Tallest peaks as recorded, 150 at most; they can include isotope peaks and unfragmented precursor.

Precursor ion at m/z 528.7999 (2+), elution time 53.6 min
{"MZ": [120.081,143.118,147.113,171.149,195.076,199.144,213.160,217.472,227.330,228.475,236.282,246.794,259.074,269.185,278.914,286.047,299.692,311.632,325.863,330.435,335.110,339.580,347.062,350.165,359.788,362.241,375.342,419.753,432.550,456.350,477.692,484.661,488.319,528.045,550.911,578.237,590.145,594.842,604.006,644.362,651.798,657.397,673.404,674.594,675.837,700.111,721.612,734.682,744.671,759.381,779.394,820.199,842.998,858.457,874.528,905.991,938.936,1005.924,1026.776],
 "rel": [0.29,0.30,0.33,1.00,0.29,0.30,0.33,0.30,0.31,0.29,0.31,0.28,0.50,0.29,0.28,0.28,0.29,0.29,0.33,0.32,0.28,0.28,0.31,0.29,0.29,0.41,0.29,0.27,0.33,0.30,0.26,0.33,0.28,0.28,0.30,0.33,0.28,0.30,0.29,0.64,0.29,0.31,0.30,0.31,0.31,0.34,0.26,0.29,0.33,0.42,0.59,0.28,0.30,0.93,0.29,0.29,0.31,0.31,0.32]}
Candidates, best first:
  VVVDPELASK - 90%
Elemental formula: C47H81N11O16; Calculated mass: 1055.5863 Da; Mass error: -1.0 ppm; Share of listed intensity explained: 18%; Bond coverage: 4 of 9; Protein's organism: Chlamydomonas reinhardtii; Observed mass: 1055.585 Da; Stretches of unproven order: P5-S9
Fragment ions:
147.11,y1 +K
644.36,y6
759.38,y7 +D
858.46,y8 +V
199.14,b2 +VV
171.15,a2

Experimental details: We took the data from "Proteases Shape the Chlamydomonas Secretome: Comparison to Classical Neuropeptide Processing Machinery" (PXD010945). Organism: Chlamydomonas reinhardtii. Conditions of this sample: material: soluble secretome of mating gametes; extract: SDS-PAGE gel slice, tryptic digest. enzyme=trypsin. The peptides were measured on Orbitrap Fusion.